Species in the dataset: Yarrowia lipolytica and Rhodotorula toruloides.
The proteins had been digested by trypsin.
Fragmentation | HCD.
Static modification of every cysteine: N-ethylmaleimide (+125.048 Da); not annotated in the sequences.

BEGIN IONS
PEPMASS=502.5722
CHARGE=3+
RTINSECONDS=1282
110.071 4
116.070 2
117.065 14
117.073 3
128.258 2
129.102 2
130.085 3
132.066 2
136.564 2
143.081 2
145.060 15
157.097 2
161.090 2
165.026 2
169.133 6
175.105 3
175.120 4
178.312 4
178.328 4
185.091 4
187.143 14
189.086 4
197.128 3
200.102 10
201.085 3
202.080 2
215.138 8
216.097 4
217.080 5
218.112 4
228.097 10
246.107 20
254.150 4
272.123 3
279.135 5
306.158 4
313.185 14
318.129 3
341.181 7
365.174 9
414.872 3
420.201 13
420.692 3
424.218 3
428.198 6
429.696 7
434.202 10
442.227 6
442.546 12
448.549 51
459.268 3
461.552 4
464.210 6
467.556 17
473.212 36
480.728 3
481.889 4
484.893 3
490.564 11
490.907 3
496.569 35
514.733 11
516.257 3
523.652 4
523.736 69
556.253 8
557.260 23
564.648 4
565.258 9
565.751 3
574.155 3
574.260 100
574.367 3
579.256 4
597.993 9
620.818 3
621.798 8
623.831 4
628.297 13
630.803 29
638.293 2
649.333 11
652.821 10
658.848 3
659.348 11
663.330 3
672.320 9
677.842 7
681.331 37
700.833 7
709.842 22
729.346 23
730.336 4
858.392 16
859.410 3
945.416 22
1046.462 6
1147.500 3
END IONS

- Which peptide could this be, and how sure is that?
  * SGTLTTSETAHNMR, 99%

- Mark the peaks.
  175.120 = y1 +R, 306.158 = y2 +M, 420.201 = y3 +N, 557.260 = y4 +H, 279.135 = y4^2, 628.297 = y5 +A, 729.346 = y6 +T, 365.174 = y6^2, 858.392 = y7 +E, 429.696 = y7^2, 945.416 = y8 +S, 473.212 = y8^2, 1046.462 = y9 +T, 523.736 = y9^2, 1147.500 = y10 +T, 574.260 = y10^2, 630.803 = y11^2 +L, 681.331 = y12^2 +T, 709.842 = y13^2 +G, 145.060 = b2 +SG, 246.107 = b3 +T, 420.692 = y7-H2O^2, 464.210 = y8-H2O^2, 514.733 = y9-H2O^2, 565.258 = y10-H2O^2, 565.751 = y10-NH3^2, 621.798 = y11-H2O^2, 672.320 = y12-H2O^2, 700.833 = y13-H2O^2, 228.097 = b3-H2O, 341.181 = b4-H2O, 442.227 = b5-H2O, 117.065 = a2, 218.112 = a3, 496.569 = precursor-H2O^3, 161.090 = int. TS-CO, 187.143 = int. TL-CO, 189.086 = int. TS, 197.128 = int. TL-H2O, 215.138 = int. TL, 217.080 = int. SE, 318.129 = int. TSE, 110.071 = H immonium

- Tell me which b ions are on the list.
  b2 and b3.

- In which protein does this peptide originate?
  Elongation factor 2 (AAT19DRAFT_14093, A0A2T0AAN7, Rhodotorula toruloides), residues 510 to 523; number of other genes with the same peptide: 2.

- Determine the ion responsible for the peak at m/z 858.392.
  m/z 858.392: y7, the last 7 residues (ETAHNMR), charge 1+.

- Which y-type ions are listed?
  y1, y2, y3, y4, y5, y6, y7, y8, y9, y10, y11, y12 and y13.